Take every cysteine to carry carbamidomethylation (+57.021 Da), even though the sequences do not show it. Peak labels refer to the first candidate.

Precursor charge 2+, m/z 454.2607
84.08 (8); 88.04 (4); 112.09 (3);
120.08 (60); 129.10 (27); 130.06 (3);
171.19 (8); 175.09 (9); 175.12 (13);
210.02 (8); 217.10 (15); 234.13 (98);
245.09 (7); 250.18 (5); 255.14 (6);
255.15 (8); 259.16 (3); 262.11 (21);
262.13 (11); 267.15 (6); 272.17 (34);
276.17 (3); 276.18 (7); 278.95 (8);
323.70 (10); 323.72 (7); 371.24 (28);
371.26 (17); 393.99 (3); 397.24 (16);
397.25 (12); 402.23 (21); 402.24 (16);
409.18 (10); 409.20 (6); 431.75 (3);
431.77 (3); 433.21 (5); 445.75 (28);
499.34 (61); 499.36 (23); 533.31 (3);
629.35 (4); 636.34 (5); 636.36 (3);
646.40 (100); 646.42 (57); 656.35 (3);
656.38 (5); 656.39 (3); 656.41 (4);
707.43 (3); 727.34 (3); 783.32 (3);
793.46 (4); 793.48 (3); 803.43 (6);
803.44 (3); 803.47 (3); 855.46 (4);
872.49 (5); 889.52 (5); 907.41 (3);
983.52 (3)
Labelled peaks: 84.08 K-NH3 immonium; 112.09 R-NH3 immonium; 120.08 F immonium; 175.12 y1; 234.13 a2; 245.09 b2-NH3; 250.18 y4++; 255.14 y2-NH3; 262.11 b2; 272.17 y2; 323.70 y5++; 371.24 y3; 397.24 y6++; 409.18 b3; 445.75 parent-NH3++; 499.34 y4; 636.36 b5; 646.40 y5; 793.48 y6
Rank 1: NFFKVPR (0.99)
Chemical formula: C44H66N12O9 | Precursor error: -0.8 ppm | Explained intensity: 59% | Residues the ladder does not order: none

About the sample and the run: Species: Streptomyces globisporus. The sample: material: mycelium; setting: rhizosphere isolate of wild medicinal plants; medium: ISP-4 broth; time: 3 days growth; extract: intracellular proteins, tryptic digest. Digestion protease: trypsin. These spectra were measured on TripleTOF 5600.